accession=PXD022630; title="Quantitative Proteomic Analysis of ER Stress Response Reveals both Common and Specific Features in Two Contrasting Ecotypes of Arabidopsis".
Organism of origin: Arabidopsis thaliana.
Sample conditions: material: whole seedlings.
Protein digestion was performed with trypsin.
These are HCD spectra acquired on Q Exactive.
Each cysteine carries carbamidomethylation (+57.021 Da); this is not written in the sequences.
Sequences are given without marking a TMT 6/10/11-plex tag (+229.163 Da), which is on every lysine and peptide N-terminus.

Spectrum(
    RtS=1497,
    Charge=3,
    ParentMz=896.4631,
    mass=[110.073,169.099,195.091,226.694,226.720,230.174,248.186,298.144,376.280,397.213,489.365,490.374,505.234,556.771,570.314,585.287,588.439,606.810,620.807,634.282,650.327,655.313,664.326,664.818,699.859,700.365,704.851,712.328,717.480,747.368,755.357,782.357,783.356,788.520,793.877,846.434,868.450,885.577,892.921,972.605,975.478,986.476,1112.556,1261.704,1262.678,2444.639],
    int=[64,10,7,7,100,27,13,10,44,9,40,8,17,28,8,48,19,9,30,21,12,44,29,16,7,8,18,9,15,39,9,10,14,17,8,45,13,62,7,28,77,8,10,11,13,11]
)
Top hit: CDELVEHGASVCESPAEVIK (0.99)
Modified residues: only the fixed ones
Elemental formula: C108[13C]8H189N27[15N]2O39S2
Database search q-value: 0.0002
Peak annotations:
110.073 immonium H
169.099 int(PA)
195.091 int(HG)
230.174 cleaved tag
298.144 int(PAE)
376.280 y(1)
397.213 int(PAEV)
489.365 y(2)
490.374 y(2) 13C
505.234 b(2)
556.771 b(7)++
585.287 b(8)++
588.439 y(3)
620.807 b(9)++
634.282 b(3)
655.313 b(10)-H2O++
664.326 b(10)++
664.818 b(10)++ 13C
704.851 b(11)-H2O++
717.480 y(4)
747.368 b(4)
788.520 y(5)
793.877 b(12)++
846.434 b(5)
885.577 y(6)
892.921 b(14)-H2O++
972.605 y(7)
975.478 b(6)
1112.556 b(7)
1261.704 y(9)